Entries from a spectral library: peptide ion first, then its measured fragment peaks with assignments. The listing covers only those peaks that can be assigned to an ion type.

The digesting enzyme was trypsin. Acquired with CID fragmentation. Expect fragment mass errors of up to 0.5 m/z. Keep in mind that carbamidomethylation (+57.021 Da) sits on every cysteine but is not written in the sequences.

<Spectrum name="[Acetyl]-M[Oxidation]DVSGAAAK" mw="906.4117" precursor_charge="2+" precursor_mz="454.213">
<mz>190.00 305.10 360.12 376.21 404.07 417.12 444.90 491.24 504.24 505.21 603.30 718.33 719.39 761.25</mz>
<y>39 10 11 7 27 11 100 16 31 12 9 93 33 11</y>
<assignment>"b1" "b2" "y4" "a3" "b3" "y5" "prec-H2O²⁺" "b4" "y6" "y6+i" "y7" "y8" "y8+i" "b8"</assignment>
</Spectrum>
How sure: 98%